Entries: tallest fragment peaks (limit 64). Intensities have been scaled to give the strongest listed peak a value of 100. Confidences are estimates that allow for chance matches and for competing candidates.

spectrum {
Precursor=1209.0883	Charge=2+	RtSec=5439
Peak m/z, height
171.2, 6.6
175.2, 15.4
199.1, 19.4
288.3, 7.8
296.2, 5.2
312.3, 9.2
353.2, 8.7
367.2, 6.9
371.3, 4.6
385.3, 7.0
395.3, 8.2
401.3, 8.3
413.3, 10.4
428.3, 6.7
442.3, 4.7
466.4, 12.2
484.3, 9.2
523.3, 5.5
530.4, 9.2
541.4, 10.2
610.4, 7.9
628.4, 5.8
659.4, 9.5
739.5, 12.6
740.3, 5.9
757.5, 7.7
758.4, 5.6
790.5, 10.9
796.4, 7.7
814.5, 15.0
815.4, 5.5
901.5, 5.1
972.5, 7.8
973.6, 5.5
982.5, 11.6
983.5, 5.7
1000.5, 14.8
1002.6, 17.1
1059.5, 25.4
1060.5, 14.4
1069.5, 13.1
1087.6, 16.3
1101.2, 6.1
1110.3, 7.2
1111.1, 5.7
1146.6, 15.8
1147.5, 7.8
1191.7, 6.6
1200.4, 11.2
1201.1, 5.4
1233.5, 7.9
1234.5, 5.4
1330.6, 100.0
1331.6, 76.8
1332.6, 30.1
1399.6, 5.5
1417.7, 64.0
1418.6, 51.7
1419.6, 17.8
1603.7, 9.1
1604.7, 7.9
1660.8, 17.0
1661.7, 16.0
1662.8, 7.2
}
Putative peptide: VVLTAGSEGWSPSSGPDMEELLR
Confidence in the match: very strong
Not ruled out: -
Modifications: none | Formula: C104H165N27O37S | Share of listed intensity explained: 85% | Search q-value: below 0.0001 | From protein: WD repeat-containing protein 81 (Wdr81, Q5ND34) | Precursor neutral mass: 2416.162 Da
Peaks accounted for: 1330.6 = y12, 1331.6 = y12+i, 1417.7 = y13, 1418.6 = y13+i, 1059.5 = y9, 199.1 = b2, 1002.6 = y8, 1660.8 = y15, 1087.6 = b11, 1661.7 = y15+i, 1146.6 = y10, 175.2 = y1, 814.5 = b9, 1000.5 = b10, 1060.5 = y9+i, 1069.5 = b11-H2O, 739.5 = b8-H2O, 466.4 = b5-H2O, 982.5 = b10-H2O, 1200.4 = precursor-H2O²⁺, 790.5 = y6, 413.3 = b4, 541.4 = b6, 659.4 = y5, 530.4 = y4, 484.3 = b5, 312.3 = b3, 1603.7 = y14, 401.3 = y3, 395.3 = b4-H2O, 610.4 = b7-H2O, 1604.7 = y14+i, 1233.5 = y11, 288.3 = y2, 972.5 = a10, 1147.5 = y10+i, 757.5 = b8, 796.4 = b9-H2O, 1110.3 = y21²⁺, 385.3 = a4, 171.2 = a2, 1101.2 = y21-H2O²⁺, 740.3 = b8-H2O+i, 628.4 = b7, 523.3 = b6-H2O, 1399.6 = y13-H2O, 815.4 = b9+i, 1234.5 = y11+i

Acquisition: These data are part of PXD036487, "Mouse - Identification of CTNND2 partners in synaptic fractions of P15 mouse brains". Sampled organism(s): Mus musculus. The study seeks binding partners of the synaptic protein CTNND2 (delta-catenin) in developing synapses. Synaptic membrane fractions from postnatal day 15 mouse brains were immunoprecipitated with an anti-CTNND2 antibody or control rabbit IgG, and the bound proteins were identified by LC-MS/MS. Brain subcellular fractionation gave CHAPS-solubilised synaptic membranes; co-IP used anti-CTNND2 or IgG cross-linked to protein G magnetic beads; on-bead trypsin/LysC digestion; C18 StageTip desalting; LC-MS/MS on an Orbitrap Fusion. Digestion enzyme: trypsin. Instrument: Orbitrap Fusion, HCD. Fragment masses are of low resolution, good to about 0.5 m/z.